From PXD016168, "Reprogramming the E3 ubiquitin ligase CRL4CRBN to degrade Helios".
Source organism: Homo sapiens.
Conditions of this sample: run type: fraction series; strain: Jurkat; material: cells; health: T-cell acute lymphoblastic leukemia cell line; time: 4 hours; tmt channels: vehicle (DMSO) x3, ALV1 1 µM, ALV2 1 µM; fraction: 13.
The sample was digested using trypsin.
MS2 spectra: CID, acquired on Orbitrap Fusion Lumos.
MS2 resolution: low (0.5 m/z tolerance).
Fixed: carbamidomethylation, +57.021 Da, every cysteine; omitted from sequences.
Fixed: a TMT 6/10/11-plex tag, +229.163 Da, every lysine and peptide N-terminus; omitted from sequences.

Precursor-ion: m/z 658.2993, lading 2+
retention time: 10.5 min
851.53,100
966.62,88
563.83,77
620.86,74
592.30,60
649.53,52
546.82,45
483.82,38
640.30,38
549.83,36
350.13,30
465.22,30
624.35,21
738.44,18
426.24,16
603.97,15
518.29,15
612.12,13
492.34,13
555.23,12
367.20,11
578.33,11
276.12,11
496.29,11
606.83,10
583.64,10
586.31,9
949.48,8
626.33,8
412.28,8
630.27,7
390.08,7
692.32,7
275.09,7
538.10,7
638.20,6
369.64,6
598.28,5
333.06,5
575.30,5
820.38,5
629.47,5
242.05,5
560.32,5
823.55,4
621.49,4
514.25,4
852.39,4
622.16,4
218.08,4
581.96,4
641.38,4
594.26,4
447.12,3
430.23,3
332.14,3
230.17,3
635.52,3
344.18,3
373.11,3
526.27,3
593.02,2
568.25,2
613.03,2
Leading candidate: HEQNIDCGGG
Est. probability: 99%
Other candidates: nothing close
Modified residues: only the fixed ones
Elemental formula: C49[13C]4H83N16[15N]O20S
Calculated mass: 1314.5826 Da
Backbone bonds with an ion: 9 of 9
Protein match: Calreticulin (CALR, P27797)
Protein positions: 99-108
Species: Homo sapiens
Order not fixed by the main ion series: none
Fragment ions:
b5	851.53
b6	966.62
b7++	563.83
b9++	620.86
b8++	592.30
prec-H2O++	649.53
b6++	483.82
y4	350.13
y5	465.22
b3	624.35
b4	738.44
b5++	426.24
b1	367.20
y6	578.33
b2	496.29
y7	692.32
y8	820.38
y6-H2O	560.32
a5	823.55
b5 M+1	852.39
y5-H2O	447.12
y4-H2O	332.14